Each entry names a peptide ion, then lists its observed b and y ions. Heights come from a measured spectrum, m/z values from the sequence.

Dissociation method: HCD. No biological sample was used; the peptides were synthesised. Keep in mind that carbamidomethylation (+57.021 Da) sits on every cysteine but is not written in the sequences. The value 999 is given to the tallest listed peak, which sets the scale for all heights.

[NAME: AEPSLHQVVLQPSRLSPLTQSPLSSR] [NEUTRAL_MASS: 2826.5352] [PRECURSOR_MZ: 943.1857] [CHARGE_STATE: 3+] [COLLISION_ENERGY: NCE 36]
# m/z (Th) | I(rel) | annotation
175.119 | 240 | y1
201.087 | 160 | b2
280.164 | 320 | y5 2+
298.140 | 40 | b3
385.172 | 40 | b4
559.320 | 80 | y5
635.315 | 60 | b6
646.352 | 120 | y6
763.373 | 140 | b7
774.410 | 40 | y7
813.452 | 480 | y15 2+
875.458 | 60 | y8
877.481 | 320 | y16 2+
934.023 | 380 | y17 2+
983.558 | 819 | y18 2+
1033.092 | 899 | y19 2+
1085.595 | 280 | y10
1097.121 | 999 | y20 2+
1165.651 | 579 | y21 2+
1172.627 | 140 | y11
1222.193 | 60 | y22 2+
1265.709 | 60 | y23 2+
1285.711 | 60 | y12
1314.235 | 160 | y24 2+

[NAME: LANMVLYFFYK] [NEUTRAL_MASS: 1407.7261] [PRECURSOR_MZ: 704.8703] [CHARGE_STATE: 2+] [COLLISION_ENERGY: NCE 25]
# m/z (Th) | I(rel) | annotation
147.113 | 60 | y1
185.128 | 280 | b2
299.171 | 500 | b3
310.176 | 110 | y2
430.212 | 190 | b4
457.245 | 140 | y3
529.280 | 180 | b5
604.313 | 220 | y4
612.810 | 40 | y9 2+
642.364 | 60 | b6
767.376 | 440 | y5
805.428 | 20 | b7
880.460 | 999 | y6
952.496 | 10 | b8
979.529 | 699 | y7
1099.564 | 10 | b9
1110.569 | 220 | y8
1224.612 | 360 | y9
1295.649 | 120 | y10

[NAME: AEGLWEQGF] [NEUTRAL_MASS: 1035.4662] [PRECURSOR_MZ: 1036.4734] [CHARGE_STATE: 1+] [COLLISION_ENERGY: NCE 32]
# m/z (Th) | I(rel) | annotation
166.086 | 230 | y1
201.087 | 190 | b2
223.108 | 260 | y2
258.108 | 999 | b3
351.166 | 330 | y3
371.193 | 519 | b4
557.272 | 519 | b5
686.314 | 529 | b6

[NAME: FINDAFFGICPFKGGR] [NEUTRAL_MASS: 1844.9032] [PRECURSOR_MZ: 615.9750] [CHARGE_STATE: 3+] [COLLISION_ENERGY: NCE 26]
# m/z (Th) | I(rel) | annotation
175.119 | 20 | y1
261.160 | 150 | b2
331.193 | 20 | y6 2+
375.203 | 20 | b3
411.208 | 20 | y7 2+
490.230 | 20 | b4
496.261 | 110 | y9 2+
569.795 | 190 | y10 2+
643.329 | 230 | y11 2+
661.378 | 130 | y6
678.848 | 200 | y12 2+
736.361 | 180 | y13 2+
793.383 | 999 | y14 2+
821.409 | 120 | y7
849.925 | 50 | y15 2+
855.404 | 20 | b7
934.493 | 30 | y8
991.514 | 100 | y9
1138.583 | 70 | y10

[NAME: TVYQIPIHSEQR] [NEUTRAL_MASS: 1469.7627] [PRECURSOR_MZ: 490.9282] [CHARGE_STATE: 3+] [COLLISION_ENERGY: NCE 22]
# m/z (Th) | I(rel) | annotation
201.123 | 190 | b2
303.178 | 20 | y2
364.187 | 10 | b3
433.728 | 100 | y7 2+
490.270 | 210 | y8 2+
519.252 | 20 | y4
554.299 | 60 | y9 2+
635.831 | 999 | y10 2+
656.311 | 20 | y5
685.365 | 30 | y11 2+
866.448 | 140 | y7
979.532 | 20 | y8